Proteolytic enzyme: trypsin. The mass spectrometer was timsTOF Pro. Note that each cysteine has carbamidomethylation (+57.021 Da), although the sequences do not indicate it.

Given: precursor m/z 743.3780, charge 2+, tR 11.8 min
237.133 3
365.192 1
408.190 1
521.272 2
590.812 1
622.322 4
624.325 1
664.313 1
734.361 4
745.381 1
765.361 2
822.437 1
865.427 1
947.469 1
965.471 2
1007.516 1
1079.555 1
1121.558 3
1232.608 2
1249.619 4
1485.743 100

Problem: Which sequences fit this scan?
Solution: HVQNGQTVTLTCK
Match confidence: 0.99

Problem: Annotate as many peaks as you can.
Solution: 237.133 [b2], 365.192 [b3], 408.190 [y3], 521.272 [y4], 622.322 [y5], 664.313 [b6], 765.361 [b7], 822.437 [y7], 947.469 [b9-H2O], 965.471 [b9], 1007.516 [y9], 1121.558 [y10], 1249.619 [y11], 1485.743 [parent]

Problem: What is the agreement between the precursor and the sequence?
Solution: From the calculated m/z, 743.3776, an error of +0.6 ppm follows.

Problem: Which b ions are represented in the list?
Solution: b2, b3, b6, b7 and b9.

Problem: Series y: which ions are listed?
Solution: y3, y4, y5, y7, y9, y10 and y11.

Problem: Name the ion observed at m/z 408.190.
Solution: Peak at m/z 408.190, assigned y3: the last 3 residues (TCK), charge 1+.